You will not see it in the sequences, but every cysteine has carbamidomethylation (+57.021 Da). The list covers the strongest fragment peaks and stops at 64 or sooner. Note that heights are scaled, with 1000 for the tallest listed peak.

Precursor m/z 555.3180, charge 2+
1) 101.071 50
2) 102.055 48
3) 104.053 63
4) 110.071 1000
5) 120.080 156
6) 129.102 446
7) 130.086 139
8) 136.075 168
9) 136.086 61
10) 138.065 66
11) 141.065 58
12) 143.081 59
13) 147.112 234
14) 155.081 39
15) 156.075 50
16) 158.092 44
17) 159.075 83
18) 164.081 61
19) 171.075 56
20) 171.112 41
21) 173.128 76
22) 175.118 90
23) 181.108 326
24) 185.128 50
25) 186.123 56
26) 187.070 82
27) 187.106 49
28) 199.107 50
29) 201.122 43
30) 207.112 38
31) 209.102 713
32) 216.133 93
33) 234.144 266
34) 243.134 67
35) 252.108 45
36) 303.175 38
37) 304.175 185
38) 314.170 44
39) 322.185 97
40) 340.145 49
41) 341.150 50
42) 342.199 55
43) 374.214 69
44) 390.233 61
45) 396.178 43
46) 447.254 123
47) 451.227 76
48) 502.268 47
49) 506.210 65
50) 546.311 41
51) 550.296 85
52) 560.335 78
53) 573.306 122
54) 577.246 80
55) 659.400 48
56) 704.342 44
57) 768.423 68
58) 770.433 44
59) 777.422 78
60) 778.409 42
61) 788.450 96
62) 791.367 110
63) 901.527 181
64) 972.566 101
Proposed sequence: HAIEVLGGVSK
Match confidence: confident, 99%
Formula: C49H84N14O15
Cleavages seen: 10 of 10
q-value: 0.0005
Observed mass: 1108.621 Da
Annotation: y1 (147.112), y2 (234.144), y4 (390.233), y5 (447.254), y6 (560.335), y7 (659.400), y8 (788.450), y9 (901.527), y10 (972.566), b2 (209.102), b3 (322.185), b4 (451.227), b5 (550.296), b8 (777.422), y1-H2O (129.102), y1-NH3 (130.086), y2-H2O (216.133), y8-H2O (770.433), b3-H2O (304.175), a2 (181.108), prec-H2O 2+ (546.311), internal-LG (171.112), internal-AI (185.128), internal-VS (187.106), internal-IE (243.134), internal-AIE (314.170), internal-IEV (342.199), E immonium (102.055), H immonium (110.071)

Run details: Enzymatic digestion was performed using trypsin. Instrument: Q Exactive; fragmentation: HCD.